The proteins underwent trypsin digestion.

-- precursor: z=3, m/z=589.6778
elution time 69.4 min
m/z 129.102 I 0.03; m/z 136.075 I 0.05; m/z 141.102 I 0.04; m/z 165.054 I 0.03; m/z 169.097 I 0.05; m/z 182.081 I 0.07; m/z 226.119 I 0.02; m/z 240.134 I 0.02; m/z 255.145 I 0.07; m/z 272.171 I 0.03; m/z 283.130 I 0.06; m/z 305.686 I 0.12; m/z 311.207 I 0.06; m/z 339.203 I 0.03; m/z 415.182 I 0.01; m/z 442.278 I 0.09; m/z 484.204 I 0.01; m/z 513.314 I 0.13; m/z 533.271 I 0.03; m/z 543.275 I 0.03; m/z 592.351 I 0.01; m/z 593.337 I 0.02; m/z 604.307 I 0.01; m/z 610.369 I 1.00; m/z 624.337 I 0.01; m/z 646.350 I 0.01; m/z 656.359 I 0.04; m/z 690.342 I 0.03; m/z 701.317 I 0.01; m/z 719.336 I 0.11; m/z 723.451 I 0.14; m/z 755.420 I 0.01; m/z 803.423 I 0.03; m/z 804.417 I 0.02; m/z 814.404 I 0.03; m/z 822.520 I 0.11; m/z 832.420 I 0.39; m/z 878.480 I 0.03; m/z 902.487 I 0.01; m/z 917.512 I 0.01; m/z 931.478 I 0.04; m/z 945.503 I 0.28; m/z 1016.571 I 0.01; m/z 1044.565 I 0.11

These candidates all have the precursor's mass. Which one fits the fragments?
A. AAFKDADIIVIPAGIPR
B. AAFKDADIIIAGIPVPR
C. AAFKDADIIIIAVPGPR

Chosen: A (AAFKDADIIVIPAGIPR).

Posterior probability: 99%
Annotated peaks: 610.369 y(6); 832.420 b(8); 945.503 b(9); 723.451 y(7); 513.314 y(5); 305.686 y(6)++; 822.520 y(8); 719.336 b(7); 1044.565 b(10); 442.278 y(4); 255.145 y(2)-NH3; 169.097 int PA; 141.102 int PA-CO; 339.203 int IPAG; 272.171 y(2); 533.271 b(5); 814.404 b(8)-H2O; 593.337 y(6)-NH3; 226.119 int PAG; 917.512 a(9); 415.182 int DADI; 604.307 b(6); 1016.571 a(10)